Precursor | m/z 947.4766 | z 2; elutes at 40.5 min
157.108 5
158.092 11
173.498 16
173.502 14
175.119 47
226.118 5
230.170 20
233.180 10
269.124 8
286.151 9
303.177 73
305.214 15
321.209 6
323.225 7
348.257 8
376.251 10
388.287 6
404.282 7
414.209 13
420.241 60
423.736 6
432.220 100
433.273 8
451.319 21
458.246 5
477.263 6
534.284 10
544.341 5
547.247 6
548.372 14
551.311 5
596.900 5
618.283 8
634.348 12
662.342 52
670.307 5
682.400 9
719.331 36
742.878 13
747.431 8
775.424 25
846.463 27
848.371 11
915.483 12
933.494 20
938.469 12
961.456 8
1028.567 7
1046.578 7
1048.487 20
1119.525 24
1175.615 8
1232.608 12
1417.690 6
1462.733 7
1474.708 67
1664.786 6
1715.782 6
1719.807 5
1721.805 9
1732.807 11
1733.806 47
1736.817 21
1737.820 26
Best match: (+304.21)-DGGQLASIETADEQR
ID confidence: 99%
Other possibilities: none in contention
Formula: C71[13C]7H129N21[15N]2O31 | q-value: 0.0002 | Protein match: Layilin (Layn, A0ABK0L4T7) | Residues: 87-101 | Organism: Rattus norvegicus
Fragment assignments: 432.220 -> y3 | 303.177 -> y2 | 1474.708 -> y14 | 420.241 -> b1 | 662.342 -> b4 | 175.119 -> y1 | 719.331 -> y6 | 846.463 -> b6 | 775.424 -> b5 | 1119.525 -> y10 | 1048.487 -> y9 | 933.494 -> b7 | 305.214 -> intact tag | 414.209 -> y3-H2O | 938.469 -> p-H2O²⁺ | 634.348 -> a4 | 1232.608 -> y11 | 915.483 -> b7-H2O | 848.371 -> y7 | 158.092 -> y1-NH3 | 534.284 -> b3 | 286.151 -> y2-NH3 | 1175.615 -> b9 | 747.431 -> a5 | 961.456 -> y8 | 618.283 -> y5 | 1462.733 -> b12 | 1028.567 -> b8-H2O | 1046.578 -> b8 | 547.247 -> y4 | 477.263 -> b2 | 1417.690 -> y13 | 157.108 -> y1-H2O

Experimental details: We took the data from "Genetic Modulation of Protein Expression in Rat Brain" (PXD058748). Sample organism: Rattus norvegicus. Sample conditions: material: whole brain. Proteins were proteolysed with trypsin. MS/MS on Orbitrap Fusion, fragmentation by HCD.